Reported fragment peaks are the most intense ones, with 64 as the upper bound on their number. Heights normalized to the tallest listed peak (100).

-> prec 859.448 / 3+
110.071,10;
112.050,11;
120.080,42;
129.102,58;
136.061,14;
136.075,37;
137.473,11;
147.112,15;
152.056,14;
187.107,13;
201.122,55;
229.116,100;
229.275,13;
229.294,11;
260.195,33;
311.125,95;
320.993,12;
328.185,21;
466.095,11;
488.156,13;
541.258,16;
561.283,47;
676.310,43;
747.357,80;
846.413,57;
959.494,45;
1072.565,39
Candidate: LDVETGATVEFDKVLLVAN(deam)GEDIK (90%)
Calculated mass: 2575.3269 Da
Matched intensity: 56%
Bonds covered: 8 of 23
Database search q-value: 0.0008
Protein's organism: Vibrio cholerae
Matched peaks:
120.080: Imm-F
129.102: y1-H2O
147.112: y1
201.122: a2
229.116: b2
260.195: y2
328.185: b3
561.283: y5
676.310: y6
846.413: y8
959.494: y9

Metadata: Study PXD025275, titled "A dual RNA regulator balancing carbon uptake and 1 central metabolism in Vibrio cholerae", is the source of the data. The analysed material came from Vibrio cholerae O1 biovar El Tor str. N16961. Peptides were produced with trypsin as the protease. How were the spectra acquired? On Q Exactive Plus, using HCD.